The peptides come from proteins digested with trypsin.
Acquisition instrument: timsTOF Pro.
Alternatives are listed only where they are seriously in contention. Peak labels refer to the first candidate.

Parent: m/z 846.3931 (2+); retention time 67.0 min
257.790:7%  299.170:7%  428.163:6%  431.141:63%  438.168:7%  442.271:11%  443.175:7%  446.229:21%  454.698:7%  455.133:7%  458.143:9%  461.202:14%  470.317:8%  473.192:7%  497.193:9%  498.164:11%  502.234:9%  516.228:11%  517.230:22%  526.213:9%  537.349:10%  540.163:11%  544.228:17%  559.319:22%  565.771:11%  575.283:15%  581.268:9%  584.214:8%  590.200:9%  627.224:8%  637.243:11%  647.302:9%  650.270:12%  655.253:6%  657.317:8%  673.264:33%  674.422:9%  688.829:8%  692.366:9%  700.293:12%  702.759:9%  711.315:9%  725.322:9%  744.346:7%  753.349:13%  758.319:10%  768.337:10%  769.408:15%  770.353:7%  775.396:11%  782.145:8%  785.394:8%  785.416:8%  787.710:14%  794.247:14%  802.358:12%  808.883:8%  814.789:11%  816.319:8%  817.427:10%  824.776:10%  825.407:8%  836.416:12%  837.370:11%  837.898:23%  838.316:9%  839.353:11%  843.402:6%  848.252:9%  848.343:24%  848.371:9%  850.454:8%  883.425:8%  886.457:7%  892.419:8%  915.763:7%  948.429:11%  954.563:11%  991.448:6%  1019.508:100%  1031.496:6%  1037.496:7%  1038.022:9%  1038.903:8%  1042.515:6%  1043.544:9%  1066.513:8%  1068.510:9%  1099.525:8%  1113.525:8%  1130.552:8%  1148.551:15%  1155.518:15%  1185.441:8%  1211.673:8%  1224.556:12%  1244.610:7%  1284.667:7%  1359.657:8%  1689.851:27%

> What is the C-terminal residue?
Arginine (R)

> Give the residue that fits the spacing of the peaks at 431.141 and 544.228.
A residue mass of 113.084, that of leucine or isoleucine (L/I), matches the observed gap of 113.087.

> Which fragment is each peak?
m/z 431.141: b_4+
m/z 446.229: y_4+
m/z 461.202: internal PFTD
m/z 516.228: a_5+
m/z 526.213: b_5-H2O+
m/z 544.228: b_5+
m/z 559.319: y_5+
m/z 565.771: y_10-H2O++
m/z 655.253: b_6-H2O+
m/z 657.317: y_6-NH3+
m/z 673.264: b_6+
m/z 688.829: y_12++
m/z 744.346: y_13-H2O++
m/z 753.349: y_13++
m/z 775.396: y_7+
m/z 837.370: prec-H2O++
m/z 1019.508: y_9+
m/z 1130.552: y_10-H2O+
m/z 1148.551: y_10+
m/z 1244.610: y_11-NH3+
m/z 1359.657: y_12-NH3+

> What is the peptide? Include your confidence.
DAEDIEPFTDIPSSR
Match confidence: 99%

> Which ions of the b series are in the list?
b4, b5 and b6.

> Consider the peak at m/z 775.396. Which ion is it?
m/z 775.396 = y_7+; the last 7 residues (TDIPSSR), charge 1+.

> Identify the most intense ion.
The peak at m/z 1019.508 comes from y_9+, that is, the last 9 residues (PFTDIPSSR), charge 1+.